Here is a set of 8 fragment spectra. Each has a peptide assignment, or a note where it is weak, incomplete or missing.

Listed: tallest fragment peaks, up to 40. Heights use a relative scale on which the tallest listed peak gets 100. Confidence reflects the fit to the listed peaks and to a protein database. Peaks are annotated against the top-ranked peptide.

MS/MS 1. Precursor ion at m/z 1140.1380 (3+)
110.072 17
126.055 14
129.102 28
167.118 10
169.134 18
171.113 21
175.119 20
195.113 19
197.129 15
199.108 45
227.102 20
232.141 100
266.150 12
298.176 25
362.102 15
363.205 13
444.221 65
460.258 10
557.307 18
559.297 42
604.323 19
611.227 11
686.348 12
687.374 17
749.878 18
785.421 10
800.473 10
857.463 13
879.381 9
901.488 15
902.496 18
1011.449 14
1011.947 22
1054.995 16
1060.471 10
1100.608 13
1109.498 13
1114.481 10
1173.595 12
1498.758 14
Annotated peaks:
175.119: y1
559.297: y5
749.878: y13²⁺
800.473: y7
1054.995: y19-H3PO4²⁺
1114.481: b9-H3PO4
1173.595: y10
1498.758: y13
Call: LKDES(ph)DWEEPES(ph)EGEPEVDEELKGAQQR
Confidence: 60%
Other candidates: anything else (prob. 40%)
Neutral mass: 3417.392 Da

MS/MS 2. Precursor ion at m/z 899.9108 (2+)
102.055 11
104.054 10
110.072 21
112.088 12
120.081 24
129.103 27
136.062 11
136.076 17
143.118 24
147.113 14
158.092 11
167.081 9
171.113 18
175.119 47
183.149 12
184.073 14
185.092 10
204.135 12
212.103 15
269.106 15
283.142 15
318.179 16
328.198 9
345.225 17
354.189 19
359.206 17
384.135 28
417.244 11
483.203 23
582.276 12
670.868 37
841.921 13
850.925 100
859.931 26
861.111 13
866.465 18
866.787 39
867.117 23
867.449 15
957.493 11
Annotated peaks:
102.055: E immonium
104.054: M immonium
112.088: R-NH3 immonium
158.092: y1-NH3
175.119: y1
328.198: y3-NH3
345.225: y3
670.868: y13-H3PO4²⁺
850.925: prec-H3PO4²⁺
957.493: y9-H3PO4
Call: GMGDGLGRAS(ph)TELELGR
Confidence: 50%
Other candidates: GMGDGLGRAST(ph)ELELGR (prob. 40%)
Positional isomers that this scan does not fully resolve.
Neutral mass: 1797.807 Da

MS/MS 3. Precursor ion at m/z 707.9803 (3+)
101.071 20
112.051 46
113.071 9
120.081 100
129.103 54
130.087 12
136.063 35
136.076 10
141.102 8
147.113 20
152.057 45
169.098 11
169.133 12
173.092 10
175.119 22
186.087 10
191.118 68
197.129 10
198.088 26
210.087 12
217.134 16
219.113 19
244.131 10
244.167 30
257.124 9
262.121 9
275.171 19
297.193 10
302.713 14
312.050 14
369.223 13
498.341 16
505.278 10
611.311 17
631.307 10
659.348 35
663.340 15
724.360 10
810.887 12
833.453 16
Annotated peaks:
101.071: Q immonium
120.081: F immonium
129.103: y1-H2O
130.087: y1-NH3
147.113: y1
186.087: int(GGA)
191.118: a2
219.113: b2
244.131: int(SVG)
262.121: int(FGG)
275.171: y3
631.307: y13-H3PO4²⁺
810.887: y16-H3PO4²⁺
Call: AFGGAPFDGSDRSQTS(ph)SVGAK
Confidence: 30%
Other candidates: AFGGAPFDGSDRSQTSS(ph)VGAK (prob. 20%); AFGGAPFDGSDRSQT(ph)SSVGAK (prob. 20%); AFGGAPFDGSDRS(ph)QTSSVGAK (prob. 10%); anything else (prob. 20%)
Positional isomers that this scan does not fully resolve.
Neutral mass: 2120.919 Da

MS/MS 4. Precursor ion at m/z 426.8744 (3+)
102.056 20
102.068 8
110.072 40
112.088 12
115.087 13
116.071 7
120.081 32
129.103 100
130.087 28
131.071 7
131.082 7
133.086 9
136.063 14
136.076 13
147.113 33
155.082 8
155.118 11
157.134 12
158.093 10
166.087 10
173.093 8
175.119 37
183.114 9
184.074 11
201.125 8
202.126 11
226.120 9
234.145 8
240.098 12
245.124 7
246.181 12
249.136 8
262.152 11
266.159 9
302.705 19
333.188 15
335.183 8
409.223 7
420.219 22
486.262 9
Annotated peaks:
102.056: E immonium
110.072: H immonium
129.103: y1-H2O
130.087: y1-NH3
147.113: y1
246.181: y2
249.136: b2-NH3
266.159: b2
335.183: b3-H3PO4
486.262: y4-NH3
Call: KHS(ph)LTEQEVK
Confidence: 60%
Other candidates: KHSLT(ph)EQEVK (prob. 25%)
Positional isomers that this scan does not fully resolve.
Neutral mass: 1277.601 Da

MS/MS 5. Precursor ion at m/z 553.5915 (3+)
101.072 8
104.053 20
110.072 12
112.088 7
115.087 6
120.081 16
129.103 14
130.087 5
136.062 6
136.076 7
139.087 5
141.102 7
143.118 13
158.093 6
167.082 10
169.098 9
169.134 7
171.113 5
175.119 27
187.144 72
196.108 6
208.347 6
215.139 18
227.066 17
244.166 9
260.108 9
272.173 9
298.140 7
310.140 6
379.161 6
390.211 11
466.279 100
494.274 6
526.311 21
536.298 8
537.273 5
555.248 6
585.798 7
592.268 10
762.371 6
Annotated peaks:
104.053: M immonium
112.088: R-NH3 immonium
158.093: y1-NH3
175.119: y1
187.144: a2
215.139: b2
260.108: int(AGM)
272.173: y2
310.140: int(PPD)
466.279: y4
Call: TLAGMVSGS(ph)PPDPPPR
Confidence: 70%
Other candidates: TLAGMVS(ph)GSPPDPPPR (prob. 15%)
Positional isomers that this scan does not fully resolve.
Neutral mass: 1657.753 Da

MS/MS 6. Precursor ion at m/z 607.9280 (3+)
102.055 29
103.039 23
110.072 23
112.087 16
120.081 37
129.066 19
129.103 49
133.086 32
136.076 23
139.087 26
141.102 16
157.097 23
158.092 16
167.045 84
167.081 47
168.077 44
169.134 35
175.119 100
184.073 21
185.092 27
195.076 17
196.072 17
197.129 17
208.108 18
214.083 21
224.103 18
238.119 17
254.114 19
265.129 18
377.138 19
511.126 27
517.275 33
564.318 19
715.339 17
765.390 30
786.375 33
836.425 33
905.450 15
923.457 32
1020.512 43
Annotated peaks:
102.055: E immonium
112.087: R-NH3 immonium
120.081: F immonium
129.066: b2
136.076: Y immonium
158.092: y1-NH3
175.119: y1
517.275: y5
715.339: y7-H3PO4
786.375: y8-H3PO4
Call: AGESYFSPVAES(ph)PASSR
Confidence: 90%
Modified residues: phosphorylation on S12; Molecular formula: C75H113N20O31P; Neutral mass: 1820.762 Da

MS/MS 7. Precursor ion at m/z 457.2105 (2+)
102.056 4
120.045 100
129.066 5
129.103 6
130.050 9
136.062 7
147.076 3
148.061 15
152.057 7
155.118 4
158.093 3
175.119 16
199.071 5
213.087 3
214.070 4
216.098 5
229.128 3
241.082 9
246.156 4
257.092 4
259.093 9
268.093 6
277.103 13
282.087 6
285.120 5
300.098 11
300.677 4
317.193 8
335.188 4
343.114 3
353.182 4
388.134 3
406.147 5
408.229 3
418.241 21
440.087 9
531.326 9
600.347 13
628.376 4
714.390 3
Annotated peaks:
158.093: y1-NH3
175.119: y1
199.071: b2-NH3
216.098: b2
229.128: y2-NH3
246.156: y2
285.120: b3-H3PO4
300.677: y6-H3PO4²⁺
317.193: y3
418.241: y4
531.326: y5
600.347: y6-H3PO4
714.390: y7-H3PO4
Call: TNS(ph)LTAAR
Confidence: 99%
Modified residues: phosphorylation on S3; Molecular formula: C33H61N12O16P; Neutral mass: 912.406 Da

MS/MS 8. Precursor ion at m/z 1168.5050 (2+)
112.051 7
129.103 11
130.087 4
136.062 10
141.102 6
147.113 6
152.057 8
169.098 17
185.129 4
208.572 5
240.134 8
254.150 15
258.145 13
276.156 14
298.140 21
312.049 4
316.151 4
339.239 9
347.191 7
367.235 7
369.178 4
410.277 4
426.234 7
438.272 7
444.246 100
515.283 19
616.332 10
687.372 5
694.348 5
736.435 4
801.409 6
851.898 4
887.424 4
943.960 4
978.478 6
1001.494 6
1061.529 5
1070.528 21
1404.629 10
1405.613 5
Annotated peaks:
129.103: y1-H2O
130.087: y1-NH3
141.102: int(AP-CO)
147.113: y1
169.098: int(AP)
185.129: b2
240.134: int(APA)
254.150: b3-H3PO4
258.145: y2-H2O
276.156: y2
298.140: int(PAE)
347.191: y3
367.235: b4-H3PO4
369.178: int(APAE)
426.234: y4-H2O
438.272: b5-H3PO4
444.246: y4
515.283: y5
616.332: y6
687.372: y7
801.409: y8
851.898: y18-H3PO4²⁺
887.424: y19-H3PO4²⁺
943.960: y20-H3PO4²⁺
1001.494: y10
1404.629: y15
Call: ALS(ph)LAS(ph)TKGGSSDAENATAPAEK
Confidence: 55%
Other candidates: ALS(ph)LAST(ph)KGGSSDAENATAPAEK (prob. 35%)
Positional isomers that this scan does not fully resolve.
Neutral mass: 2334.995 Da

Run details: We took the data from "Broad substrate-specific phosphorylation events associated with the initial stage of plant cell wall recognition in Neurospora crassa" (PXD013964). The material is from Neurospora crassa. The peptides come from proteins digested with trypsin. The spectra were recorded on Q Exactive.